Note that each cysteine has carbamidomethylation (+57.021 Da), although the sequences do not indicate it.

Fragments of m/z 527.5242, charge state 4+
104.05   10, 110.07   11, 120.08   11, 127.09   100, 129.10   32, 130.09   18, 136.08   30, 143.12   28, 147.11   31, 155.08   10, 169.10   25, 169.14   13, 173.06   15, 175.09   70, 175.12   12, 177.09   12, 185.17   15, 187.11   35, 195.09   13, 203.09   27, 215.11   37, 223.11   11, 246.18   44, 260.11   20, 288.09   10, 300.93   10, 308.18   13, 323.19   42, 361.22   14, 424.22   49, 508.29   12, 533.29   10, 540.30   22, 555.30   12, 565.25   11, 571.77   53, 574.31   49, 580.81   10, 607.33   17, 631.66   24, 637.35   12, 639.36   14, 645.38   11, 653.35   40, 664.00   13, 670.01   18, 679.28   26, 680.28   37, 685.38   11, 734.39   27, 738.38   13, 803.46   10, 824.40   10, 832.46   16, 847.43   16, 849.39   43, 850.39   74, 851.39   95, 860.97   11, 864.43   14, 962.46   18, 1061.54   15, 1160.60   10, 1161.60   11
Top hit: VDGDGPVGHIVVDSN[+0.9840]GRGEVK
How sure: 98%
Elemental formula: C88H143N27O33 | Precursor mass error: +15.9 ppm | Explained intensity: 37% | Cleavages seen: 13 of 20 | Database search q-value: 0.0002 | Protein: 33 kDa chaperonin (hslO, A0A5F0MN35) | Residues: 67-87 | Organism: Carnobacterium divergens | Measured neutral mass: 2106.068 Da
Ions assigned: imm(H) (110.07), y1-H2O (129.10), y1-NH3 (130.09), y1 (147.11), a2 (187.11), b2 (215.11), y2 (246.18), internal DGD (288.09), internal GHI (308.18), y6++ (323.19), y8++ (424.22), y16+++ (555.30), y17+++ (574.31), y11++ (580.81), y19+++ (631.66), y12++ (637.35), y6 (645.38), y20+++ (670.01), y14++ (734.39), y16++ (832.46), y8 (847.43), y17++ (860.97), y9 (962.46), y10 (1061.54), y11 (1160.60), y11 isotope (1161.60)

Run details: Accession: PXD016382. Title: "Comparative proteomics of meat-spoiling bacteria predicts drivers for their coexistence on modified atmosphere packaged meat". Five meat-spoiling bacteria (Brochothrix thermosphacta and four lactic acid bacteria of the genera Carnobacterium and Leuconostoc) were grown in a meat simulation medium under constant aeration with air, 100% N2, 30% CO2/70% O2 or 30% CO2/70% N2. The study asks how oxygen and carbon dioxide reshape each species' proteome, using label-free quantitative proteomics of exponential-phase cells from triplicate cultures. Recorded for this sample: material: bacterial cells; medium: meat simulation medium; time: exponential growth phase. Proteolytic enzyme: trypsin. MS2 spectra: HCD, acquired on Q Exactive HF-X.